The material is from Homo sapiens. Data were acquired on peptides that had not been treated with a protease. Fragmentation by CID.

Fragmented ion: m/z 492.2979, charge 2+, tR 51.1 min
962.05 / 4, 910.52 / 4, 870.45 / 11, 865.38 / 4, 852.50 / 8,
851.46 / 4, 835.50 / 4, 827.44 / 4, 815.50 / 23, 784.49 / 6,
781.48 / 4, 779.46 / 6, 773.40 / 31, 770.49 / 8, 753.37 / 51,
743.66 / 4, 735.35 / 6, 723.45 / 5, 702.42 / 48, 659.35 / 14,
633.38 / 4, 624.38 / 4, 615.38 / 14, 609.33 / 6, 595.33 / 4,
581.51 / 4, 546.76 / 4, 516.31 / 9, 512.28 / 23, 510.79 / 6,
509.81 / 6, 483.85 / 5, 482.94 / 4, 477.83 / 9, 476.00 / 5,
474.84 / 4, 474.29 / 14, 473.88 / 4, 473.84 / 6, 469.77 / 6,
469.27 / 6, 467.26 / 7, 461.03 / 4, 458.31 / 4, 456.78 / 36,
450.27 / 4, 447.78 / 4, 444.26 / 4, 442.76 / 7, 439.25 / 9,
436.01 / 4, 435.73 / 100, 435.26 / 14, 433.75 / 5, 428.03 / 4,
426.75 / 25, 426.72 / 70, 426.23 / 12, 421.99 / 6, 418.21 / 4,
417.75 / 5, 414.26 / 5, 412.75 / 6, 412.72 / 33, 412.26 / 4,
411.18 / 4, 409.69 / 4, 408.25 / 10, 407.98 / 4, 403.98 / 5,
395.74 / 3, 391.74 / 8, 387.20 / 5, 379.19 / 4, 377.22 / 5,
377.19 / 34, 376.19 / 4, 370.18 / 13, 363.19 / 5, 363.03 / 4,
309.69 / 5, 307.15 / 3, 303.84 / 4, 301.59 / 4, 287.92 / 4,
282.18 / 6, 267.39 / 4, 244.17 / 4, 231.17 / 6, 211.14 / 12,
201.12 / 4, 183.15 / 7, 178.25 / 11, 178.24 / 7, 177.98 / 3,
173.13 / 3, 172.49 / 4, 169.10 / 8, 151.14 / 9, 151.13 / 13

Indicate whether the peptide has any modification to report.
The answer is no.

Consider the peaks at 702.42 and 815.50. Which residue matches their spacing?
Peak-to-peak difference 113.08; matches leucine or isoleucine (L/I), residue mass 113.08.

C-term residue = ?
Leucine or isoleucine, symbol L/I.

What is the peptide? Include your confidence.
APISVRVEL (0.99)

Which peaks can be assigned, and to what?
516.31 (y4) | 615.38 (y5) | 702.42 (y6) | 815.50 (y7) | 408.25 (y7(2+)) | 456.78 (y8(2+)) | 169.10 (b2) | 282.18 (b3) | 624.38 (b6) | 723.45 (b7) | 852.50 (b8) | 426.75 (b8(2+)) | 447.78 (y8-H2O(2+)) | 450.27 (b5-H2O) | 417.75 (b8-H2O(2+))
Probable co-eluting peptide: LPNFGSHVL (2+), giving 211.14 (b2) | 231.17 (y2) | 512.28 (y5) | 659.35 (y6) | 753.37 (b7) | 773.40 (y7) | 870.45 (y8)